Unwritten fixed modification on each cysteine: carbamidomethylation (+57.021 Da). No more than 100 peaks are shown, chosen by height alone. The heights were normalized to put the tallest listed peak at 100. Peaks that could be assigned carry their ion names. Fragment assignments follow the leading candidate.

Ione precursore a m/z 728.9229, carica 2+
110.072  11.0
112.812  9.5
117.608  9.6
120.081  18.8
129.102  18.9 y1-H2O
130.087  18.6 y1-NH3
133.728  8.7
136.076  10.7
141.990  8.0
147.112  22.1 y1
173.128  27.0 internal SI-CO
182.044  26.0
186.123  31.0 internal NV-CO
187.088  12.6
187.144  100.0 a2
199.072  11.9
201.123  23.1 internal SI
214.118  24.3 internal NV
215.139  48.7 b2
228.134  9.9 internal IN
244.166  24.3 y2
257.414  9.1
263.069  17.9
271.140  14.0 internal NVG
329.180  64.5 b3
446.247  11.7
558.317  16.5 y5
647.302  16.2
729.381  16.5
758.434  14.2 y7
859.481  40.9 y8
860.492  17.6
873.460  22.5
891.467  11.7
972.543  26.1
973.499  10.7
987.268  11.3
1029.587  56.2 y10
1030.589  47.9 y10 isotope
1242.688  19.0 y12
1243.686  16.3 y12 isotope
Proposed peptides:
#1 TINVGLTSISNLPK, probability 0.99
Modified residues: none | Molecular formula: C64H113N17O21 | Theoretical neutral mass: 1455.8297 Da | Mass error: +1.1 ppm | Bond coverage: 8 of 13 | Species: Mus musculus | Observed mass: 1455.831 Da | Specificity: one end was not made by the enzyme | Order not fixed by the main ion series: T1-I2, G5-L6, S8-I9, S10-L12

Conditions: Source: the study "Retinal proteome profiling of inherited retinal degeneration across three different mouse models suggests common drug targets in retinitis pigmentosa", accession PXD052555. Organism(s): Mus musculus. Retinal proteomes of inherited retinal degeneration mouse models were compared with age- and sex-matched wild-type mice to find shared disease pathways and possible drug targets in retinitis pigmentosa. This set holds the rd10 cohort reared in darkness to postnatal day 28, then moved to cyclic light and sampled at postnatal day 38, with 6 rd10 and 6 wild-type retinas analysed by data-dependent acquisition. Experimental condition: material: retina; genotype: wild type; health: healthy; time: postnatal day 38; setting: dark rearing to postnatal day 28, then cyclic light rearing for 9 days; sex: male. The enzyme used for digestion was trypsin. The peptide ions were fragmented by HCD; the mass spectrometer was Q Exactive.